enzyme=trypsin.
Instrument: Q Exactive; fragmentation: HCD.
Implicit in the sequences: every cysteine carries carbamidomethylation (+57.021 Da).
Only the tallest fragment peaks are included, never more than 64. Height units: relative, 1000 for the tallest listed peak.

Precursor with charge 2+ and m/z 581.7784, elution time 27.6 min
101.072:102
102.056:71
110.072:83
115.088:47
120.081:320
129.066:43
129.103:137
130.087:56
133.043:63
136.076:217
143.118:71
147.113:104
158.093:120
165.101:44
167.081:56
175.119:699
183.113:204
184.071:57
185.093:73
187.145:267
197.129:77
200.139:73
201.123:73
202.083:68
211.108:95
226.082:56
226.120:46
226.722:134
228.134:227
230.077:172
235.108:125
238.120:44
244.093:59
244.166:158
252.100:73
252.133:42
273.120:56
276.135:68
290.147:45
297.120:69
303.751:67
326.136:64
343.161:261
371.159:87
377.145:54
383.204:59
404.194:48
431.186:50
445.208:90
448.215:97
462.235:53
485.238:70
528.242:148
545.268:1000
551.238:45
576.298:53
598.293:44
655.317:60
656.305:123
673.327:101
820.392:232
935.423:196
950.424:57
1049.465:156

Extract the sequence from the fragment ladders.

Neutral mass 1161.542 Da (precursor m/z 581.7784, 2+).

y-ion series, C-terminus onward, starting at 19.018 (water plus a proton):
y1 175.119: +156.101 = R
y2 290.147: +115.028 = D
y4 448.215: +158.068 = maybe A + S, or G + T; order not shown
y5 545.268: +97.053 = P
y6 673.327: +128.059 = Q
y7 820.392: +147.065 = F
y8 935.423: +115.031 = D
y9 1049.465: +114.042 = N
End of the y ladder to MH+: 113.08 = L/I

Reading the b ions from the N-terminus, with a proton (1.007) as the start:
b2 228.134: +227.127 = maybe A + R, or L/I + N, or Q + V; order not shown
b3 343.161: +115.027 = D

Together the steps give LNDFQP<gap 158.068>DR, with each open stretch written as its mass. Any L could be I.

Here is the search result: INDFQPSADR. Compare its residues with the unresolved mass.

- SA: calculated 158.069, observed 158.068
The peptide's calculated mass is 1161.541 Da.

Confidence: 0.99
Labelled peaks:
101.072 Imm-Q
120.081 Imm-F
158.093 y1-NH3
167.081 int(PS-H2O)
175.119 y1
185.093 int(PS)
200.139 a2
202.083 int(ND-CO)
211.108 b2-NH3
226.120 int(QP)
228.134 b2
230.077 int(ND)
273.120 y2-NH3
276.135 int(FQ)
290.147 y2
326.136 b3-NH3
343.161 b3
371.159 int(PSAD)
377.145 int(NDF)
431.186 y4-NH3
448.215 y4
528.242 y5-NH3
545.268 y5
655.317 y6-H2O
656.305 y6-NH3
673.327 y6
820.392 y7
935.423 y8
1049.465 y9